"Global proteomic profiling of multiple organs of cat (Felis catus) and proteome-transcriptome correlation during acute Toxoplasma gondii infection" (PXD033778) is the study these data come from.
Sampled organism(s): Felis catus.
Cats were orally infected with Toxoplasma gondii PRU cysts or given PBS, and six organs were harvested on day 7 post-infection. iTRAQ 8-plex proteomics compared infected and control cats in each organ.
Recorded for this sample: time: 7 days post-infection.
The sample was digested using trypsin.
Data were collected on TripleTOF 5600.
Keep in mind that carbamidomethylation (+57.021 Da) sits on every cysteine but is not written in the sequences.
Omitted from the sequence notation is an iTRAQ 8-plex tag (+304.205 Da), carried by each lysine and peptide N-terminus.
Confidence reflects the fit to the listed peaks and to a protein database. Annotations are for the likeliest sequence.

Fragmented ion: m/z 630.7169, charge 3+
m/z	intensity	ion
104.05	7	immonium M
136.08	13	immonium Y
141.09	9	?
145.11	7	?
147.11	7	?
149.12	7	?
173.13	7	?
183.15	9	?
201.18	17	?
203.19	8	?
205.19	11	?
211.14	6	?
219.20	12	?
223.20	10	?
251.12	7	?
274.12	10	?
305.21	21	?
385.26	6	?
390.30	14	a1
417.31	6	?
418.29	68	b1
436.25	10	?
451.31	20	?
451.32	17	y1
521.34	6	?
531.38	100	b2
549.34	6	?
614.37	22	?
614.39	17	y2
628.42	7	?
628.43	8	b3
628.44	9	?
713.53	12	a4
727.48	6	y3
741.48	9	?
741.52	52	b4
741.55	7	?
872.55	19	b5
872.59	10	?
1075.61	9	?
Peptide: ILPIMFGSLYK 99%
Modifications: only the fixed ones | Elemental formula: C77[13C]14H148N18[15N]2O20S | Theoretical neutral mass: 1889.1310 Da | Source protein: Protein phosphatase 2 regulatory subunit B'alpha (PPP2R5A, A0ABI7W7L7) | Position in protein: 547-557 | Measured neutral mass: 1889.129 Da | Order not shown by the fragments: F6-S8